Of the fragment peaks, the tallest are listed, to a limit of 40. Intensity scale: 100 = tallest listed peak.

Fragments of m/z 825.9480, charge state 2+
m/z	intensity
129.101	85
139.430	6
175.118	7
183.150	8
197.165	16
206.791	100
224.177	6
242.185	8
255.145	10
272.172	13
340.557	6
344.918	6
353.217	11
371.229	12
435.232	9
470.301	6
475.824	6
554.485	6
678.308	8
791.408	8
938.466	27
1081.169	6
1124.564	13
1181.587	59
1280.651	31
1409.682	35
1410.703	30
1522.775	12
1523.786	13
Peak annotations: y1 (175.12) | y2 (272.17) | y3 (435.23) | y5 (678.31) | y6 (791.41) | y7 (938.47) | y9 (1124.56) | y10 (1181.59) | y11 (1280.65) | y12 (1409.68) | y13 (1522.78) | b2 (242.19) | b3 (371.23) | b4 (470.30) | y2-NH3 (255.15) | b2-H2O (224.18) | b3-H2O (353.22) | y13 isotope (1523.79)
Top hit: KLEVGSVFINEYPR 99%
Modified residues: none; Calculated mass: 1649.8777 Da; Matched intensity: 51%; Order not fixed by the main ion series: S6-V7, N10-E11

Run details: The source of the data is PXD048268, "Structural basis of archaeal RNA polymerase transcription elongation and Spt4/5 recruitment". Species: Pyrococcus furiosus. Enzyme used for proteolysis: trypsin. The experiment used Q Exactive HF as its mass spectrometer.